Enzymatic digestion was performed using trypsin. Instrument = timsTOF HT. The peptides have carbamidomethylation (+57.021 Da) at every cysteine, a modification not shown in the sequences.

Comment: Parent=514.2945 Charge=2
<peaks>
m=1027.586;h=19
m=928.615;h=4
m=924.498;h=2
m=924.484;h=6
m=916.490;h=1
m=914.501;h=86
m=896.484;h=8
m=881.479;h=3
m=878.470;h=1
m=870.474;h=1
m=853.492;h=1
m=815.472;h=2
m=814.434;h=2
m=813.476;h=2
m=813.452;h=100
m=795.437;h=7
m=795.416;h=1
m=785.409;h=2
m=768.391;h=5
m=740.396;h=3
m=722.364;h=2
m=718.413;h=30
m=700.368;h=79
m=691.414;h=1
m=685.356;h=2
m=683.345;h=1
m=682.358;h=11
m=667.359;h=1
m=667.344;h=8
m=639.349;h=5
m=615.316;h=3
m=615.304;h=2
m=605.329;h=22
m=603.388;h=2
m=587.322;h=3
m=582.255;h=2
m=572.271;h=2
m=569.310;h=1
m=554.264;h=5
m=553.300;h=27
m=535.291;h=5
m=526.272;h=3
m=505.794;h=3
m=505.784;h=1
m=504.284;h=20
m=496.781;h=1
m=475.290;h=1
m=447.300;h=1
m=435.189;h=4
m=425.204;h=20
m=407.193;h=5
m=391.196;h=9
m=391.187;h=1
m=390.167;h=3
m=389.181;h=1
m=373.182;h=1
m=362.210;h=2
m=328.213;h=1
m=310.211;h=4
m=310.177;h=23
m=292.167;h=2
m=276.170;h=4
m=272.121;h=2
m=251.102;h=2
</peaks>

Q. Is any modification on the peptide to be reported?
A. No reportable modification.

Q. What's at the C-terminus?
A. K, lysine.

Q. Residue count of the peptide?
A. Residues: 8.

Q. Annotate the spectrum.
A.
mz,ion
310.177,y2 +YK
425.204,y3 +D
276.170,b2 +KF
603.388,b5 +LLT
718.413,b6 +D
881.479,b7 +Y
292.167,y2-H2O
407.193,y3-H2O
505.784,prec-NH3++
1027.586,prec

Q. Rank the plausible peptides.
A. KFLLTDYK, good

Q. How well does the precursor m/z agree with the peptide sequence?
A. The calculated m/z comes out at 514.2948, for an error of -0.5 ppm.